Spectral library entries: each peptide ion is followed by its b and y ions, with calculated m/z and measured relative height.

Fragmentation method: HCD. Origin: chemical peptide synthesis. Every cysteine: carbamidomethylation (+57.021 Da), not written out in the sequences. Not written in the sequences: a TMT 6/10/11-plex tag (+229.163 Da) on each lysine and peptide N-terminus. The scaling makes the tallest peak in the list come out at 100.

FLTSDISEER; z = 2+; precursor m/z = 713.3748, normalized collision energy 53
175.119 100 y1+
304.162 48 y2+
377.239 69 b1+
433.204 3 y3+
490.323 28 b2+
520.236 6 y4+
591.370 10 b3+
633.320 18 y5+
678.402 6 b4+
793.429 31 b5+

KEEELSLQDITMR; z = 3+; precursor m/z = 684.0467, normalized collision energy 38
175.119 100 y1+
294.218 12 b1++
306.159 9 y2+
358.739 25 b2++
407.207 12 y3+
423.260 34 b3++
487.782 76 b4++
520.291 82 y4+
544.324 44 b5++
587.428 8 b1+
587.840 65 b6++
635.318 12 y5+
644.382 31 b7++
708.411 18 b8++
763.377 18 y6+
765.924 88 b9++
822.466 4 b10++
872.990 5 b11++
876.461 12 y7+
938.511 13 b12++
963.493 22 y8+
974.556 11 b4+
1076.577 13 y9+
1087.640 5 b5+
1205.620 6 y10+
1334.662 5 y11+
1463.705 4 y12+

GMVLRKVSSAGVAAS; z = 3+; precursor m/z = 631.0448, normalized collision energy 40
106.050 13 y1+
177.087 18 y2+
248.124 2 y3+
287.192 3 b1+
393.747 2 b5++
418.232 4 b2+
517.301 6 b3+
630.385 11 b4+
631.375 65 y11++
665.426 3 b8++
708.942 7 b9++
744.460 25 b10++
772.971 100 b11++
786.486 2 b5+
822.505 31 b12++
858.024 12 b13++
1105.641 1 y10+

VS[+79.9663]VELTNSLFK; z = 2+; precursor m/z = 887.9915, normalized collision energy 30
329.239 75 b1+
376.276 100 y1+
496.237 38 b2+
523.344 58 y2+
595.305 17 b3+
636.428 19 y3+
723.460 26 y4+
724.348 35 b4+
837.503 27 y5+
938.551 54 y6+
1051.635 42 y7+
1180.677 53 y8+
1279.746 50 y9+
1399.707 14 b10+
1446.744 11 y10+

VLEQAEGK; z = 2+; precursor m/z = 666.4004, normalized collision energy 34
329.239 100 b1+
376.276 38 y1+
433.297 59 y2+
442.323 43 b2+
562.340 31 y3+
571.365 55 b3+
633.377 50 y4+
699.424 35 b4+
761.435 36 y5+
770.461 18 b5+
890.478 40 y6+
899.504 31 b6+
956.525 14 b7+
1003.562 69 y7+

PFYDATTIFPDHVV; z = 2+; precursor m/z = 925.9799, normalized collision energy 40
354.214 20 y3+
474.291 29 b2+
566.293 8 y5+
637.355 29 b3+
752.382 100 b4+
823.419 32 b5+
924.466 60 b6+
1025.514 59 b7+
1138.598 24 b8+
1285.667 17 b9+

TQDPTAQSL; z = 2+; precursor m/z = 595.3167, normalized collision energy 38
132.102 14 y1+
219.134 20 y2+
331.218 4 b1+
347.193 2 y3+
459.276 13 b2+
574.303 100 b3+
671.356 7 b4+
772.404 28 b5+
843.441 25 b6+
971.500 8 b7+